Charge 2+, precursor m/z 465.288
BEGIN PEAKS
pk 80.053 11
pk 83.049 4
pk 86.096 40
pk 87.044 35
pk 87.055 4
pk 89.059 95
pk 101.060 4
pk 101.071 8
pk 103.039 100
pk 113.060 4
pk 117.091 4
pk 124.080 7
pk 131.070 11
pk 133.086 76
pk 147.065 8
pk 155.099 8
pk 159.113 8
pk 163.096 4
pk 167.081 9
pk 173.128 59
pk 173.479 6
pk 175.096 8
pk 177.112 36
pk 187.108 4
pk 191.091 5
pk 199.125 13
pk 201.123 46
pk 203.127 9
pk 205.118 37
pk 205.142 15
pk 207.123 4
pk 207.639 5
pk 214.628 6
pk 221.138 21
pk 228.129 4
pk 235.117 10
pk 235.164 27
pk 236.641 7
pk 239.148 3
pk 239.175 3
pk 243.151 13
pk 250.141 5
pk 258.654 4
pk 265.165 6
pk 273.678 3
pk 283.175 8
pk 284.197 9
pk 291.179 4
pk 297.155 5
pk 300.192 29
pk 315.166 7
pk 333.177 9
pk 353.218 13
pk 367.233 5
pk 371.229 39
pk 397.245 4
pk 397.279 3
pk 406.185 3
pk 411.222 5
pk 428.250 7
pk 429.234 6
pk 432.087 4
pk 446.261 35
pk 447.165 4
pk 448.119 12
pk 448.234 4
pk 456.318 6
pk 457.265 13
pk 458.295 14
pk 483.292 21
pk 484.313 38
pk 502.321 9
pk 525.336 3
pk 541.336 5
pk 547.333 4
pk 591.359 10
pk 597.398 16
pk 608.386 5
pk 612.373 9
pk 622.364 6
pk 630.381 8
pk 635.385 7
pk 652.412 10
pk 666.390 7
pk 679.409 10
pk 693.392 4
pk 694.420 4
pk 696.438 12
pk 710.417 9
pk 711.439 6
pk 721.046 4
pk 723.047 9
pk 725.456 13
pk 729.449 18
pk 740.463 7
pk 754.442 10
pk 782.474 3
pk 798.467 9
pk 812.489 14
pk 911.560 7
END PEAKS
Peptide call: SLVAILQSV - very strong
Modifications: none
Elemental formula: C42H76N10O13
Calculated mass: 928.5593 Da
Share of listed intensity explained: 36%
Backbone bonds with an ion: 7 of 8
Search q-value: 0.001
Source protein: Interferon alpha-inducible protein 27-like protein 1 (IFI27L1, Q96BM0)
Measured neutral mass: 928.561 Da
Order taken from the database: S1-L2
Marked peaks: 86.096 [imm. L/I] | 101.071 [imm. Q] | 173.128 [a2] | 187.108 [y2-H2O] | 201.123 [b2] | 205.118 [y2] | 284.197 [LVA internal] | 300.192 [b3] | 315.166 [y3-H2O] | 333.177 [y3] | 353.218 [b4-H2O] | 371.229 [b4] | 397.279 [LVAI internal] | 428.250 [y4-H2O] | 429.234 [y4-NH3] | 446.261 [y4] | 456.318 [a5] | 484.313 [b5] | 541.336 [y5-H2O] | 597.398 [b6] | 612.373 [y6-H2O] | 630.381 [y6] | 711.439 [y7-H2O] | 725.456 [b7] | 729.449 [y7] | 812.489 [b8]

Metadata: Sample organism: Homo sapiens. HLA-I complexes from SK-N-MC/HLA-A*02:01 cells were immunoprecipitated (bb7.2 then w6/32) and acid-eluted. Peptides were fractionated on monolithic C18 RP-HPLC into pools, then analysed label-free on an Orbitrap Fusion. No protease was added before measurement. These spectra were measured on Orbitrap Fusion.